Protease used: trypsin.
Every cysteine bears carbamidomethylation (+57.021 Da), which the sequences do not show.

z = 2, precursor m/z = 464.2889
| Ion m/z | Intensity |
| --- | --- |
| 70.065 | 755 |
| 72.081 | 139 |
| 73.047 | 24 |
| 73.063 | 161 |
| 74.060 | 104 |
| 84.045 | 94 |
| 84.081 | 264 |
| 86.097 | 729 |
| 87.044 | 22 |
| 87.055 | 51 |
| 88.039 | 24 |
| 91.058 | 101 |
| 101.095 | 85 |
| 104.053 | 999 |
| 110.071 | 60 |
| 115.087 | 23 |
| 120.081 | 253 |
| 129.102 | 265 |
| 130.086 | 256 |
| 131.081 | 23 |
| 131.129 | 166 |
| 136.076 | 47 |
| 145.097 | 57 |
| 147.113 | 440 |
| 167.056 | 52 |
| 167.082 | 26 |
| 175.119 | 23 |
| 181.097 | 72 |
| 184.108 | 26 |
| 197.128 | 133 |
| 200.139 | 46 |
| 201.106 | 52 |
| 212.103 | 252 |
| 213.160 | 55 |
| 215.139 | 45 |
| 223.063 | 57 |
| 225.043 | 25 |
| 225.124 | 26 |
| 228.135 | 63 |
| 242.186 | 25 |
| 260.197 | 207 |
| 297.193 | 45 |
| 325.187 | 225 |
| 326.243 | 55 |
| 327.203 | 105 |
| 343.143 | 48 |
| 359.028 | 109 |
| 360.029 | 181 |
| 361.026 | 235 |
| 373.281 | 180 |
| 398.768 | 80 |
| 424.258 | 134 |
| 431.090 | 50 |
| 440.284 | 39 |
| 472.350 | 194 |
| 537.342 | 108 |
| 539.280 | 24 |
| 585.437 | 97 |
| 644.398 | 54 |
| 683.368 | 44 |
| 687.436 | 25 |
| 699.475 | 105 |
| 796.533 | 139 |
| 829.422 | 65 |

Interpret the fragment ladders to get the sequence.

Taking the precursor at m/z 464.2889 with its charge of 2+, we get a neutral mass of 926.563 Da.

Starting from water plus a proton (19.018), the y series reads from the C-terminus:
y1 147.113: +128.095 = K
y2 260.197: +113.084 = L/I
y3 373.281: +113.084 = L/I
y4 472.350: +99.069 = V
y5 585.437: +113.087 = L/I
y6 699.475: +114.038 = N
y7 796.533: +97.058 = P
How far from the last y ion to MH+? 131.04 = M

This spectrum was matched to MPNIVLLK, which has a computed mass of 926.562 Da. These steps cannot tell L from I.

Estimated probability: 99%
Fragment annotation: 70.065: Imm-P, 72.081: Imm-V, 84.081: Imm-K-NH3, 86.097: Imm-L/I, 87.055: Imm-N, 104.053: Imm-M, 129.102: y1-H2O, 130.086: y1-NH3, 147.113: y1, 184.108: int. PN-CO, 200.139: int. NI-CO, 201.106: a2, 212.103: int. PN, 213.160: int. IV, 228.135: int. NI, 242.186: y2-H2O, 260.197: y2, 325.187: int. PNI, 326.243: int. IVL, 327.203: int. NIV, 343.143: b3, 373.281: y3, 398.768: y7^2+, 424.258: int. PNIV, 440.284: int. NIVL, 472.350: y4, 537.342: int. PNIVL, 585.437: y5, 699.475: y6, 796.533: y7